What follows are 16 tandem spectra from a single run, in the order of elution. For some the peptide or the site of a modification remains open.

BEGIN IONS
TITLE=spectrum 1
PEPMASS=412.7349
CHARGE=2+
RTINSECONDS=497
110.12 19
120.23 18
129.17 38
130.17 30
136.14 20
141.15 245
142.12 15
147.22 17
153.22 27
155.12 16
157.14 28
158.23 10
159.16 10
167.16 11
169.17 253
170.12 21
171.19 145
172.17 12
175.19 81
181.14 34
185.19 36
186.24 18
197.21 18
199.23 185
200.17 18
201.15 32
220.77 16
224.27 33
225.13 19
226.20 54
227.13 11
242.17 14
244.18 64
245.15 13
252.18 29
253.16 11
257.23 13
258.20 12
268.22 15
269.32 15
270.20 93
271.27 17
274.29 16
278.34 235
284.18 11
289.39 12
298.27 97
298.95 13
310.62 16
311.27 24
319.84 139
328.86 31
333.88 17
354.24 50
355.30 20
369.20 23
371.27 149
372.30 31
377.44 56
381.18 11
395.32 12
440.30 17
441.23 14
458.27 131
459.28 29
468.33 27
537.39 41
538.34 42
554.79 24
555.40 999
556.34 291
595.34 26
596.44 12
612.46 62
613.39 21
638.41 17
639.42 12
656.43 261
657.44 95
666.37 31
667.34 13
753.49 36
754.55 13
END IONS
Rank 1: APTPSPVR
Assignment confidence: confident, 98%
Alternatives: none
Molecular formula: C36H61N11O11; Precursor error: +0.1 ppm; Bonds covered: 6 of 7; Source protein: Titin (TTN, Q8WZ42); Protein positions: 298-305; Stretches of unproven order: P6-V7
Explained peaks: 175.19 = y1, 371.27 = y3, 458.27 = y4, 555.40 = y5, 278.34 = y5++, 656.43 = y6, 328.86 = y6++, 753.49 = y7, 377.44 = y7++, 169.17 = b2, 270.20 = b3, 157.14 = y1-H2O, 354.24 = y3-NH3, 537.39 = y5-H2O, 538.34 = y5-NH3, 319.84 = y6-H2O++, 252.18 = b3-H2O, 141.15 = a2, 372.30 = y3 isotope, 459.28 = y4 isotope, 556.34 = y5 isotope, 657.44 = y6 isotope, 754.55 = y7 isotope

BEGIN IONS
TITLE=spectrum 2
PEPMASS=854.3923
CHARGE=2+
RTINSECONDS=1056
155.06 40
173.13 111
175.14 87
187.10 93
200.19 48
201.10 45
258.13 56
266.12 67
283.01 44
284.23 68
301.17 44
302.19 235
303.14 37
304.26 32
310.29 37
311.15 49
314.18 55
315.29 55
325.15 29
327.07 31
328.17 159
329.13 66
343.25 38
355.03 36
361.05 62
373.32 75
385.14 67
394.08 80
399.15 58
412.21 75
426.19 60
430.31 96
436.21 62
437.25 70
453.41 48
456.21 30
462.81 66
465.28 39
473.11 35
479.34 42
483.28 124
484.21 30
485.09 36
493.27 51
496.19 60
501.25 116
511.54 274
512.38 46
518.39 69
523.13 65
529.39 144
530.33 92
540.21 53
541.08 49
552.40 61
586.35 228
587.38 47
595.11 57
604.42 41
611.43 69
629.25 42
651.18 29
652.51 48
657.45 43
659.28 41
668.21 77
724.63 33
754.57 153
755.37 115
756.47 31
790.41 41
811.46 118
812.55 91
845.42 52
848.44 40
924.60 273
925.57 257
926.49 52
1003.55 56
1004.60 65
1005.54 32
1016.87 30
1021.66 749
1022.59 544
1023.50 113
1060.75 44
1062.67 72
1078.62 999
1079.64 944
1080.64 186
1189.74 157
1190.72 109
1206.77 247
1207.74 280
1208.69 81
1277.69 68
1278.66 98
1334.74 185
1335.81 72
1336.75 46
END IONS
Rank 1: (pyro)-QSSSEQC(cam)SNLSSVRR
Assignment confidence: likely, 65%
Alternatives: none
Explained peaks: 175.14 = y1, 430.31 = y3, 604.42 = y5, 1078.62 = y9, 1206.77 = y10, 373.32 = b4, 790.41 = b7, 1278.66 = b12, 586.35 = y5-H2O, 1060.75 = y9-H2O, 1189.74 = y10-NH3, 1190.72 = y10-NH3 isotope

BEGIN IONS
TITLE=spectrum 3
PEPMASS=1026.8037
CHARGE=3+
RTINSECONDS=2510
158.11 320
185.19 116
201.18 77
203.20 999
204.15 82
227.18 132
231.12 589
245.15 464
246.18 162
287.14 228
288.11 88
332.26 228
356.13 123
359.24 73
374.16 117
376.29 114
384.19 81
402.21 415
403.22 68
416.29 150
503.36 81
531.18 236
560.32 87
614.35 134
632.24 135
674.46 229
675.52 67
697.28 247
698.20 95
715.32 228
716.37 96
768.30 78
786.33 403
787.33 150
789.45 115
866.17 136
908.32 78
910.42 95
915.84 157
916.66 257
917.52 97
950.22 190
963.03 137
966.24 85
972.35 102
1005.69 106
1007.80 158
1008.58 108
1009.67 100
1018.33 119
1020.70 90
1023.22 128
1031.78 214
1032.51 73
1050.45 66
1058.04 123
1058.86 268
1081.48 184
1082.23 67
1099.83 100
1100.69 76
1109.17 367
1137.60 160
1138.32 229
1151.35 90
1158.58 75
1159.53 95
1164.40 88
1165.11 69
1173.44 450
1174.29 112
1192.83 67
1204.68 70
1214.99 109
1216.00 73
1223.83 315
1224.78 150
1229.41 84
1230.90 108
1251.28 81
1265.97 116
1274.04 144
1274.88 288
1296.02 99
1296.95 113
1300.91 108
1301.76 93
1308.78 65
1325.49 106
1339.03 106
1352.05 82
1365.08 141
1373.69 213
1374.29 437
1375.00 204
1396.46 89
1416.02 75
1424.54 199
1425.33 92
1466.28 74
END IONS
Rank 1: TGSVGSWGAARGPSGTDTVSGQSNSGNNGNNGK
Assignment confidence: possible, 55%
Alternatives: none
Explained peaks: 359.24 = y7++, 768.30 = y16++, 1339.03 = y28++, 402.21 = b5, 715.32 = b16++, 916.66 = b20++, 1109.17 = b24++, 1165.11 = y25-H2O++, 384.19 = b5-H2O, 245.15 = y5++ or b6++, 1296.02 = y27++ or b28++, 403.22 = b5 isotope

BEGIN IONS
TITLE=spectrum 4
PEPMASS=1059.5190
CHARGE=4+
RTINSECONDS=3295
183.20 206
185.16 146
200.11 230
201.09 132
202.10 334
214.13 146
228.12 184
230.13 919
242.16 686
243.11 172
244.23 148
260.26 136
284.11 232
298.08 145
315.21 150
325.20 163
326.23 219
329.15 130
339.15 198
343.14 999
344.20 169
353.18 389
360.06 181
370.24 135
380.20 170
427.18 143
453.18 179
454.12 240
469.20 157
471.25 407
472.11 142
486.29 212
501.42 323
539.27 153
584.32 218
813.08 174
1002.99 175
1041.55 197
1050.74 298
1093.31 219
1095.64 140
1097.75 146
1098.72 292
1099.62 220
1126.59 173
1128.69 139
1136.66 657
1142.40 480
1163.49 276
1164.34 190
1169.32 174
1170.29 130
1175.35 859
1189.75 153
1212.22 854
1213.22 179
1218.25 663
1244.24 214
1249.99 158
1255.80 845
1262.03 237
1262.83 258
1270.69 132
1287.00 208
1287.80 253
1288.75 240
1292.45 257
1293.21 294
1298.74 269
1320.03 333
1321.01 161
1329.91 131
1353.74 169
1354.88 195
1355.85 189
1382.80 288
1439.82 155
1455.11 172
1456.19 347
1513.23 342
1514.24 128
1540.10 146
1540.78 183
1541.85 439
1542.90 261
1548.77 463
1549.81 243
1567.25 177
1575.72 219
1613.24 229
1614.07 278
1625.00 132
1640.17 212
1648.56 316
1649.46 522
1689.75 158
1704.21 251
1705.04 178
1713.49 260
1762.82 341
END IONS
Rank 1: unidentified

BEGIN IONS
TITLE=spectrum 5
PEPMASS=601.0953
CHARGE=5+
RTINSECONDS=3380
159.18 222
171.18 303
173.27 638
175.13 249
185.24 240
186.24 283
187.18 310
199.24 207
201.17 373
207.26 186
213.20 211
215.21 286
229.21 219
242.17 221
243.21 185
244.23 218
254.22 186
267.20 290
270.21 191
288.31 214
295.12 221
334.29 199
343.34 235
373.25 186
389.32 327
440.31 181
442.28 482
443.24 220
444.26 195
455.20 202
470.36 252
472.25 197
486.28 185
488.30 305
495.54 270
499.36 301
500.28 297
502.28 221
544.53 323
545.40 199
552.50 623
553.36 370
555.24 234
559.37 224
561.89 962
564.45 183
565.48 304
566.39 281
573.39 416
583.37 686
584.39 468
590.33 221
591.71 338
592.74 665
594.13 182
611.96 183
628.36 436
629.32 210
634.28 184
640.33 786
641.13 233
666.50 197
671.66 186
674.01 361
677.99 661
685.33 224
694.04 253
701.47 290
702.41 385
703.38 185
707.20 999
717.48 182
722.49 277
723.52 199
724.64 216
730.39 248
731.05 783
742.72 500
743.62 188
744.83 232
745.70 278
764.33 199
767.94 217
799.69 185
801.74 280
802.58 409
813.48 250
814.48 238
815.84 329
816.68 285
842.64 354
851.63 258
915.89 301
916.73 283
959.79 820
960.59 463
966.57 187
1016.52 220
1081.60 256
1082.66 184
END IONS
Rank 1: M(ox)FFGEGQASLSFSHLHKDDEGLYTLR
Assignment confidence: probable, 90%
Alternatives: none
Molecular formula: C134H197N35O42S; Precursor error: +10.8 ppm; Bonds covered: 18 of 25; Source protein: Myomesin-2 (MYOM2, P54296); Protein positions: 331-356; Stretches of unproven order: M1-F2, A8-S9, S13-K17, G21-L22
Explained peaks: 175.13 = y1, 288.31 = y2, 389.32 = y3, 552.50 = y4, 722.49 = y6, 851.63 = y7, 966.57 = y8, 1081.60 = y9, 842.64 = y14++, 915.89 = y15++, 959.79 = y16++, 640.33 = y16+++, 677.99 = y17+++, 295.12 = b2, 442.28 = b3, 499.36 = b4, 628.36 = b5, 685.33 = b6, 813.48 = b7, 267.20 = a2, 629.32 = b5 isotope, 1082.66 = y9 isotope

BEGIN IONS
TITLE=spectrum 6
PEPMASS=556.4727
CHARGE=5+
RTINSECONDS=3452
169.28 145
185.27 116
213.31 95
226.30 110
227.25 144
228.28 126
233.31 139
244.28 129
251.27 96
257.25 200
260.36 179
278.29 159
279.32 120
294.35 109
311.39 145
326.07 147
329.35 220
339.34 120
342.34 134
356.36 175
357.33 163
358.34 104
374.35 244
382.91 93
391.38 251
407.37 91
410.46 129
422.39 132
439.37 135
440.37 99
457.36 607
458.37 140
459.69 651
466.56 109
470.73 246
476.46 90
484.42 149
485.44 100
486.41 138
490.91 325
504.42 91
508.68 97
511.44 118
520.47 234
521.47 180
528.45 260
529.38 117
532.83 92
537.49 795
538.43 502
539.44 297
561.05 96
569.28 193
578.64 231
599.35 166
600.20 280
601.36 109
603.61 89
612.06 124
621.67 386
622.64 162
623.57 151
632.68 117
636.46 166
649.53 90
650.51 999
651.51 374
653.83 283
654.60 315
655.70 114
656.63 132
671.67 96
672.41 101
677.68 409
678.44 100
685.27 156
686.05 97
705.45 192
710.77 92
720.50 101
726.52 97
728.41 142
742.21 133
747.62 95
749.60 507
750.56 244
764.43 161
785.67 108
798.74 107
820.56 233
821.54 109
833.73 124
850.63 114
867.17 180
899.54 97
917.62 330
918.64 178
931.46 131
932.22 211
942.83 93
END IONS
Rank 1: YDKIEDMAM(ox)MTHLHEPAVLYNLK
Assignment confidence: possible, 55%
Alternatives: YDKIEDMAMM(ox)THLHEPAVLYNLK - unlikely, 20%; YDKIEDM(ox)AMMTHLHEPAVLYNLK - unlikely, 20%
The peaks do not settle the modification site.
Explained peaks (top candidate): 260.36 = y2, 374.35 = y3, 537.49 = y4, 650.51 = y5, 749.60 = y6, 820.56 = y7, 917.62 = y8, 459.69 = y8++, 833.73 = y14++, 942.83 = y16++, 407.37 = b3, 764.43 = b6, 382.91 = b6++, 867.17 = b14++, 621.67 = b15+++, 677.68 = b17+++, 356.36 = y3-H2O, 651.51 = y5 isotope, 750.56 = y6 isotope, 821.54 = y7 isotope, 918.64 = y8 isotope

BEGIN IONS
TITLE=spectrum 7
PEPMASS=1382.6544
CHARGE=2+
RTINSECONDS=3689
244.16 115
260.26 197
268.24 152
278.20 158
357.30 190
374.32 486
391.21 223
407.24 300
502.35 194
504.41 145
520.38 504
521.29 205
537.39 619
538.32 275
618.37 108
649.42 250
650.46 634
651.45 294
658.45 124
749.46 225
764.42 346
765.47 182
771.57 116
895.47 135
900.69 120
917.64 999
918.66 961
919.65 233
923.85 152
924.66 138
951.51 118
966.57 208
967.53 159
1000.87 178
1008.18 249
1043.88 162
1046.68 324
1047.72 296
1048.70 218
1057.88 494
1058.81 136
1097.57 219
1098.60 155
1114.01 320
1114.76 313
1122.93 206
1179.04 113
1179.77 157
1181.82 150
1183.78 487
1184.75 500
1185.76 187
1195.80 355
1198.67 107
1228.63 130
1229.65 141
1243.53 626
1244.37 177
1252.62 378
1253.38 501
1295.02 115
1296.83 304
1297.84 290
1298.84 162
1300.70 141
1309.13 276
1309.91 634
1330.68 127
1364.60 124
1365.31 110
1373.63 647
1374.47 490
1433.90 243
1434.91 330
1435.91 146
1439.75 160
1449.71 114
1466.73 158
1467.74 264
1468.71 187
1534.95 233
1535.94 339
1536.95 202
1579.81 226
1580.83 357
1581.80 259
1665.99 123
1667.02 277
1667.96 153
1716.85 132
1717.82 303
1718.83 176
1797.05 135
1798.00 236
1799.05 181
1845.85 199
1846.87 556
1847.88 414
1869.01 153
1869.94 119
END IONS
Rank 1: YDKIEDMAMMTHLHEP(ox)GVLYNLK
Assignment confidence: confident, 99%
Alternatives: none
Molecular formula: C122H190N30O37S3; Precursor error: -4.6 ppm; Bonds covered: 18 of 22; Source protein: Myosin-8 (MYH8, P13535); Protein positions: 87-109; Stretches of unproven order: Y1-K3, T11-H12, P16-G17
Explained peaks: 260.26 = y2, 374.32 = y3, 537.39 = y4, 650.46 = y5, 749.46 = y6, 1667.96 = y14, 1179.77 = y20++, 407.24 = b3, 520.38 = b4, 649.42 = b5, 764.42 = b6, 895.47 = b7, 966.57 = b8, 1097.57 = b9, 1228.63 = b10, 1466.73 = b12, 1579.81 = b13, 1716.85 = b14, 1845.85 = b15, 1114.76 = b19++, 1253.38 = b21++, 1309.91 = b22++, 357.30 = y3-NH3, 502.35 = b4-H2O, 1449.71 = b12-NH3, 1373.63 = p-H2O++, 521.29 = b4 isotope, 538.32 = y4 isotope, 651.45 = y5 isotope, 765.47 = b6 isotope, 967.53 = b8 isotope, 1098.60 = b9 isotope

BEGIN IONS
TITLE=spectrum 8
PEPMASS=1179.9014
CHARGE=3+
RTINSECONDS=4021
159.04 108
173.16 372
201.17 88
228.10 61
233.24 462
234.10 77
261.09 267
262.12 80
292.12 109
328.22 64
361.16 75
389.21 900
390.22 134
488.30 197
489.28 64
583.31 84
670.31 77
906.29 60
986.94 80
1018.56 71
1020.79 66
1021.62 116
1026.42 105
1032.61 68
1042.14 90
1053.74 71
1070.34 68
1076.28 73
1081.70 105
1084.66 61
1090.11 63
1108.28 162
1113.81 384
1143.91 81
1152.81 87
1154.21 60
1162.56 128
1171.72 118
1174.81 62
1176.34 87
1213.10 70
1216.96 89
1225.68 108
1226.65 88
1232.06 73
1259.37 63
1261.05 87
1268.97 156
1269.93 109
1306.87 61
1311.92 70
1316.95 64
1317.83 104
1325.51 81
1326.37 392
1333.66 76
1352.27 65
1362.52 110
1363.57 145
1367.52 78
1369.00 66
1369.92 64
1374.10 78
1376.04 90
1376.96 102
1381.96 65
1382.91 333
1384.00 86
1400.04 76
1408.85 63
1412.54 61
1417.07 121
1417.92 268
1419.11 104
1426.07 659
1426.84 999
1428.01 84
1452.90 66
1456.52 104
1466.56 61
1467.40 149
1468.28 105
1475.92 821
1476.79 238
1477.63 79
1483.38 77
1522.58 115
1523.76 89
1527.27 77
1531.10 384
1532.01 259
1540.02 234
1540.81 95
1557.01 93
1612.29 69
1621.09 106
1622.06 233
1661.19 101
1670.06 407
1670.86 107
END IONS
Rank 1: no reliable match

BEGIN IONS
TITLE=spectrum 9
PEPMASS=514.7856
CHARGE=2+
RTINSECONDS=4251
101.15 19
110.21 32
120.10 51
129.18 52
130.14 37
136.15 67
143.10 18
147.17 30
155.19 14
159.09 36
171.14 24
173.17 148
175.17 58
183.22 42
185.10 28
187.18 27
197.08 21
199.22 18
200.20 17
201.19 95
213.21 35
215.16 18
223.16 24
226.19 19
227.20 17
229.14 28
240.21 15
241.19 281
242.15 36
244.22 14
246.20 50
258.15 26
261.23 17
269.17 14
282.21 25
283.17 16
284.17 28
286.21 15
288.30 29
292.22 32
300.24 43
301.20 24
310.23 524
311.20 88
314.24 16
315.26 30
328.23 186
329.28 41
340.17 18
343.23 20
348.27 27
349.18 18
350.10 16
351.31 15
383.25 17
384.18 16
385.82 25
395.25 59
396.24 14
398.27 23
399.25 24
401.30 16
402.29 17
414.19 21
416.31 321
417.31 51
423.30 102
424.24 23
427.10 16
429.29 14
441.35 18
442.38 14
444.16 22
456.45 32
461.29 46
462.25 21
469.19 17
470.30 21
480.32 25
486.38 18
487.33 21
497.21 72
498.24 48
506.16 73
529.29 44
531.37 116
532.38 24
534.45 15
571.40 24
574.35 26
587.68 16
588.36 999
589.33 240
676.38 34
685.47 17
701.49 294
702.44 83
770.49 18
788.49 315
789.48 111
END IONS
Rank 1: unknown

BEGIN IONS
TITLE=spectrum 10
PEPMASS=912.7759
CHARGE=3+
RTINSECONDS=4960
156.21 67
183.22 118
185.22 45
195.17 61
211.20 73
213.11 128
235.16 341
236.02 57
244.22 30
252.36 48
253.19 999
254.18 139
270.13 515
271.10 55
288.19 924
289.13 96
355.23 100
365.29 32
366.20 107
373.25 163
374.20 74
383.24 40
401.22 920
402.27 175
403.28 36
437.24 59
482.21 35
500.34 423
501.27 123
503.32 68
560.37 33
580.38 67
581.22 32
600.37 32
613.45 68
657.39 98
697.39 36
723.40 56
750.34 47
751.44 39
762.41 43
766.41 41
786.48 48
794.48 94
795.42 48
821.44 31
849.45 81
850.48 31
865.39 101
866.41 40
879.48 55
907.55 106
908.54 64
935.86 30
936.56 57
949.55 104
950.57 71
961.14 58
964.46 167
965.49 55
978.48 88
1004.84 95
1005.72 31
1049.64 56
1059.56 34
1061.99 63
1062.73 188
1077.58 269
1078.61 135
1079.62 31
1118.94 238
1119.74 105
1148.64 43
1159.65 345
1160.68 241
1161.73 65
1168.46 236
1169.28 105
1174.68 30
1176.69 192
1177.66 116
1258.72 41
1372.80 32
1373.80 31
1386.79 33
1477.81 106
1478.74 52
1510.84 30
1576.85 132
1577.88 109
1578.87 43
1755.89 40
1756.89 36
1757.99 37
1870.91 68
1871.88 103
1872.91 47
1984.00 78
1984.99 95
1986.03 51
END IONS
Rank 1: EAPALVAAGGAPEDDEEDDGRGRGLLR
Assignment confidence: unlikely, 35%
Alternatives: none
Explained peaks: 288.19 = y2, 401.22 = y3, 500.34 = y9++, 1372.80 = y12, 482.21 = b5, 723.40 = b8, 1061.99 = b22++, 1168.46 = b24++, 383.24 = y3-H2O, 1118.94 = y22-H2O++, 183.22 = b2-H2O, 762.41 = b9-H2O, 1159.65 = b24-H2O++, 270.13 = a3, 402.27 = y3 isotope, 1373.80 = y12 isotope

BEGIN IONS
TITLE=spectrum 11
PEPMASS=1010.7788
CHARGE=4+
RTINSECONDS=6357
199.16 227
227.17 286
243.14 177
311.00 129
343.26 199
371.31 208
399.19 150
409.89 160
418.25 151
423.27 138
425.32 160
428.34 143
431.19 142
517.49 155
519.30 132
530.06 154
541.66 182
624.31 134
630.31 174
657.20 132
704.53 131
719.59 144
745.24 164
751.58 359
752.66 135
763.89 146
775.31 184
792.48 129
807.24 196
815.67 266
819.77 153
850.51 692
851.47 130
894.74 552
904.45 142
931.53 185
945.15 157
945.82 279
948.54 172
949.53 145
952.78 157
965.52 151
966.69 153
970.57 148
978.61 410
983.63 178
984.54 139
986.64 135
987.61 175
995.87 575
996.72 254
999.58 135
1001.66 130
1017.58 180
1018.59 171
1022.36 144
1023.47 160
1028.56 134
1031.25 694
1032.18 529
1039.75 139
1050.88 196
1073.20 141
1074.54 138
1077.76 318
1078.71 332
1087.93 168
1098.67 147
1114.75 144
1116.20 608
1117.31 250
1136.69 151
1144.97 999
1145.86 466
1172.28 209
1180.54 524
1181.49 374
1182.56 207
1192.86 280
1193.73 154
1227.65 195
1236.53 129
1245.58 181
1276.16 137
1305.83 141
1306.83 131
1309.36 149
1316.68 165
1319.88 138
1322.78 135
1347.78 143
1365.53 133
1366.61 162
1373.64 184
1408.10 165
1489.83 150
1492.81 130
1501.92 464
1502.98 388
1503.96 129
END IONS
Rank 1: not identified

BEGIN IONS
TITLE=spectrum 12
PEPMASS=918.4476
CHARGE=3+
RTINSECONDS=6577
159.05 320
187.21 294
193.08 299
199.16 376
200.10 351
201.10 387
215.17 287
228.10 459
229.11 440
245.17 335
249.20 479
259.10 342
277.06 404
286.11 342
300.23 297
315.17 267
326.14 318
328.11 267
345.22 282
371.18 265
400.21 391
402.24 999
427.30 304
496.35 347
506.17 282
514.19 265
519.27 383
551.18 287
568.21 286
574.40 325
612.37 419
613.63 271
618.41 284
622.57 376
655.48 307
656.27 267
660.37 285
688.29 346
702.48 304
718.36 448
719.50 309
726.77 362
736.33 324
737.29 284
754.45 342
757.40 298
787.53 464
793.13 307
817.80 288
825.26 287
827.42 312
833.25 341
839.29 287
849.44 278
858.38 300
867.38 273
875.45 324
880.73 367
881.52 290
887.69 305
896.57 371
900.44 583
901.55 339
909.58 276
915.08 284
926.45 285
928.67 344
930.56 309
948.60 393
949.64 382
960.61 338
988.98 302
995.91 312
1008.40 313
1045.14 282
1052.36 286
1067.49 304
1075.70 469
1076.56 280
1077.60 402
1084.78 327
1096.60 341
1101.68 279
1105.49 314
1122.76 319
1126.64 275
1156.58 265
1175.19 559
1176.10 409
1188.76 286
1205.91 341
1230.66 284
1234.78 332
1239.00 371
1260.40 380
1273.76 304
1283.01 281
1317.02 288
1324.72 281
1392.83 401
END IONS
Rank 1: no peptide assigned

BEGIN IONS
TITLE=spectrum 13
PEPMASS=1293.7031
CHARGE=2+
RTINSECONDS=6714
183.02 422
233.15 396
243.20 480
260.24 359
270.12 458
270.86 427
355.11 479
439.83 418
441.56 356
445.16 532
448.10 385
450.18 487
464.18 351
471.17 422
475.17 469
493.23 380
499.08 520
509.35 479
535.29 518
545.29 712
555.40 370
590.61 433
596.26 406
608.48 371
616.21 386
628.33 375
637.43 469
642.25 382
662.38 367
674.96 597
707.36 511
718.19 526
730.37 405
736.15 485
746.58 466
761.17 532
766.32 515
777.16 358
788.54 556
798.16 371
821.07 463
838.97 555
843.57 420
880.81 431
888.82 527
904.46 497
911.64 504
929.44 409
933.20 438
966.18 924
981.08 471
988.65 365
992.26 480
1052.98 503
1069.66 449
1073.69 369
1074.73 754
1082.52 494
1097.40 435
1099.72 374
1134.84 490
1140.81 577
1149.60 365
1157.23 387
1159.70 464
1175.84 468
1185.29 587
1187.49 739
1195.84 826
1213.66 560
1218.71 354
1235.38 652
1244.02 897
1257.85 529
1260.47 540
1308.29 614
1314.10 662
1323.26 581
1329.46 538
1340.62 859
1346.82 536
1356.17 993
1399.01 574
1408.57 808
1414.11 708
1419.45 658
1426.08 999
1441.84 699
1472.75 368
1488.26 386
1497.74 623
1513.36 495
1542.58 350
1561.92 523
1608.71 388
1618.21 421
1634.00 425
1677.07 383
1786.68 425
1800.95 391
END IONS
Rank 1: unidentified

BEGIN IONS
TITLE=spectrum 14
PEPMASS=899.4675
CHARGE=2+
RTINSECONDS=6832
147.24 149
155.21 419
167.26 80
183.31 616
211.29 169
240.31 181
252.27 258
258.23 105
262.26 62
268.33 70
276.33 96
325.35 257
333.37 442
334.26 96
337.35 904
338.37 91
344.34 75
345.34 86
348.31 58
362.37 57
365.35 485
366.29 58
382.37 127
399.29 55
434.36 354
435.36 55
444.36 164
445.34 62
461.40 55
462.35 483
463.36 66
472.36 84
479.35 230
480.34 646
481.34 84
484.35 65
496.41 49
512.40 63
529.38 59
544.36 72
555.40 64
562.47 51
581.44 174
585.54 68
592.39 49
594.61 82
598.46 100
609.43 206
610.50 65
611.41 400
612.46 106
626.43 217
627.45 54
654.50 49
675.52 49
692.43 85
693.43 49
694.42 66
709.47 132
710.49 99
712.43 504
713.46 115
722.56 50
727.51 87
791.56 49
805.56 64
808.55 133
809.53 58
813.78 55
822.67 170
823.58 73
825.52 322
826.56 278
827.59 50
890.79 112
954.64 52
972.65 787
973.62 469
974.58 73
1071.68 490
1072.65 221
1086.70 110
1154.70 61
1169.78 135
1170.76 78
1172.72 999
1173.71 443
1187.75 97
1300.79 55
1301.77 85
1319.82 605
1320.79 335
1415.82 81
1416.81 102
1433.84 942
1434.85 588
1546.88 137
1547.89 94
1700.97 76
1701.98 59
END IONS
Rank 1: unknown

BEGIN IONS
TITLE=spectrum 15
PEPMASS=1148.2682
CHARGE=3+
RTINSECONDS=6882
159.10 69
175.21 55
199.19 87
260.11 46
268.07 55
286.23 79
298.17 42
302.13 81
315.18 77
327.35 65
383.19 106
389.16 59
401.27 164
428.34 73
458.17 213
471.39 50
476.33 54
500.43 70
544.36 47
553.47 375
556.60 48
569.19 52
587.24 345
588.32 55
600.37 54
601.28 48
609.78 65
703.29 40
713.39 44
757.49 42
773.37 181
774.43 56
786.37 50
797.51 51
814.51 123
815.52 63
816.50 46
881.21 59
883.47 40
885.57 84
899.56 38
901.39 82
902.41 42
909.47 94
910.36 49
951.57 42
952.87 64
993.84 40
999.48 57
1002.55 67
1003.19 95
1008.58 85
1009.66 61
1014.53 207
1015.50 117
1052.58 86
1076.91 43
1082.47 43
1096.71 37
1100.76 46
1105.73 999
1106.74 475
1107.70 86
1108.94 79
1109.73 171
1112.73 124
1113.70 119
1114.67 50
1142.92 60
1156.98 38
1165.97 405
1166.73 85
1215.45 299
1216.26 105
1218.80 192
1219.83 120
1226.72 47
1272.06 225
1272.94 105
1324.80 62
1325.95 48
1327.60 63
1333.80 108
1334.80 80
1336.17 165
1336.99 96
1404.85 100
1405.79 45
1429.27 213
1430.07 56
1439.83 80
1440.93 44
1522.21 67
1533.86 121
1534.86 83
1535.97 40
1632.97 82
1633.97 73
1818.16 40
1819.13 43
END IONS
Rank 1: no confident match

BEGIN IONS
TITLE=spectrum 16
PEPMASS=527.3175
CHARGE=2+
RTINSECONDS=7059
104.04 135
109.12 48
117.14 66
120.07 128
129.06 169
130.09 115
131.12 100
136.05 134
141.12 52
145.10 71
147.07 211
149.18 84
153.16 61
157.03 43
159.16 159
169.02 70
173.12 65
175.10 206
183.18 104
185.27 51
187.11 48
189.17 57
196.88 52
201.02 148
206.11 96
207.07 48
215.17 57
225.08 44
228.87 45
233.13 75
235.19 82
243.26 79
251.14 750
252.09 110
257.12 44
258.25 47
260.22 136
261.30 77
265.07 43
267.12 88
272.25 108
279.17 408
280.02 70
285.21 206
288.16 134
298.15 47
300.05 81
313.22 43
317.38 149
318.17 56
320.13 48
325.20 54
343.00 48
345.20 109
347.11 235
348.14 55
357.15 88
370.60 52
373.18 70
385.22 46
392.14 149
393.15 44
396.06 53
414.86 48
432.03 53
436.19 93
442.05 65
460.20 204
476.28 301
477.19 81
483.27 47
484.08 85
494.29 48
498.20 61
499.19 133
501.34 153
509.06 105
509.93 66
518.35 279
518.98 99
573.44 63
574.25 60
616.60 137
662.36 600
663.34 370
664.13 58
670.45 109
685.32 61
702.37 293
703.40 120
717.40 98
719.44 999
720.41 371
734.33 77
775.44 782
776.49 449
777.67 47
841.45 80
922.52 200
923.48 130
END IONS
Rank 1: unidentified

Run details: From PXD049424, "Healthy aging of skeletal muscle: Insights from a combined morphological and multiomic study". The specimen is from Homo sapiens. Conditions of this sample: material: skeletal muscle biopsy; clinical group: healthy (no neuromuscular disorder); extract: whole tissue protein lysate, tryptic digest. Digest: trypsin. How were the spectra acquired? On Orbitrap Fusion Lumos, using HCD. Fragments were measured at unit resolution, so match them within 0.5 m/z.